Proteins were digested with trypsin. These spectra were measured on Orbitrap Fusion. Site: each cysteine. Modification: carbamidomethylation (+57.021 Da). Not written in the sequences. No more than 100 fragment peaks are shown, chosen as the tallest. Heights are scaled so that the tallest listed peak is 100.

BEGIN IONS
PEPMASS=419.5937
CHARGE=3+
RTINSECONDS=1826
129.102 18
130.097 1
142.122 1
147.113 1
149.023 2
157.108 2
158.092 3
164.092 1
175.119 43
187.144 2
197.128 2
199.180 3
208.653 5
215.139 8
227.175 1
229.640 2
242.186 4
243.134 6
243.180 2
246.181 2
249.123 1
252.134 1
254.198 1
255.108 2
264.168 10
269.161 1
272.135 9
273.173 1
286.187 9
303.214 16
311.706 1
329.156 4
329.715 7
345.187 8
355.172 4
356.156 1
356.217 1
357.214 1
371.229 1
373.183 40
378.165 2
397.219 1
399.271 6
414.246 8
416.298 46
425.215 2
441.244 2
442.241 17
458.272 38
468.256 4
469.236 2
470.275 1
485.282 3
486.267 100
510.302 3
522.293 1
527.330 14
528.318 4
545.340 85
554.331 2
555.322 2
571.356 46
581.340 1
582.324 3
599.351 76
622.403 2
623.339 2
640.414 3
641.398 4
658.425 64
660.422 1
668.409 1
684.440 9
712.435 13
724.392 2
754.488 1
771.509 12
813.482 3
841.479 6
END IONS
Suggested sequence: LKNELLEIKR via the M+1 peak
Assignment confidence: 0.90
Modified residues: none
Share of listed intensity explained: 44%
Bond coverage: 7 of 9
Measured neutral mass: 1255.759 Da (M+1 peak)
Order not fixed by the main ion series: L1-K2, N3-E4
Fragment assignments: y1-H2O = 157.108, y1-NH3 = 158.092, y1 = 175.119, int(LL-CO) = 199.180, y3^2+ = 208.653, int(EL-CO) = 215.139, int(LL) = 227.175, b2 = 242.186, int(EL) = 243.134, y4-H2O^2+ = 264.168, y4^2+ = 273.173, y2-NH3 = 286.187, y2 = 303.214, y5^2+ = 329.715, int(ELL) = 356.217, int(EIK) = 371.229, y3-NH3 = 399.271, y3 = 416.298, y4-H2O = 527.330, y4-NH3 = 528.318, y4 = 545.340, y5-H2O = 640.414, y5-NH3 = 641.398, y5 = 658.425, y6-NH3 = 754.488, y6 = 771.509